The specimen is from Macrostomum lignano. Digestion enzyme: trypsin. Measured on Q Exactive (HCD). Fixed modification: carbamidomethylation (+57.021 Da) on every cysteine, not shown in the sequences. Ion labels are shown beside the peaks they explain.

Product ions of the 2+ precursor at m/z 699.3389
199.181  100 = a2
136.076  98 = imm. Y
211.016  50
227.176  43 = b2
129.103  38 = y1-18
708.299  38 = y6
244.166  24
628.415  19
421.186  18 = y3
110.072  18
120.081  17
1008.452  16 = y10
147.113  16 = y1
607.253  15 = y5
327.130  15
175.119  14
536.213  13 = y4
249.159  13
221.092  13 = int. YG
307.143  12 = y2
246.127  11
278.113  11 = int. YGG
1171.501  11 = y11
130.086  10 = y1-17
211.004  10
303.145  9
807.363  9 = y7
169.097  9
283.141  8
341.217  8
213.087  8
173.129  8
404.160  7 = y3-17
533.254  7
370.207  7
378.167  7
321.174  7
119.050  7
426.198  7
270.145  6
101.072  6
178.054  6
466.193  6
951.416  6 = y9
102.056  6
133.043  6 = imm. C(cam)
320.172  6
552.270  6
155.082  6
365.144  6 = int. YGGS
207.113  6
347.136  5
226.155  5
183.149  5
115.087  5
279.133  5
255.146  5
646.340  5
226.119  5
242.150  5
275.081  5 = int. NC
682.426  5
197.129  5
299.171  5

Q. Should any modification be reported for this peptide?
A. The answer is no.

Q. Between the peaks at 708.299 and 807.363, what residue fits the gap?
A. Measured gap 99.064 versus residue mass 99.068: a match to valine (V).

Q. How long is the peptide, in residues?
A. 13 residues long.

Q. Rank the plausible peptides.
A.
#1 ILYGGSVTADNCK 0.99

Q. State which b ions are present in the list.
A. b2.

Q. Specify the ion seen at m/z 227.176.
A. At m/z 227.176: b2, corresponding to the first 2 residues (IL), charge 1+.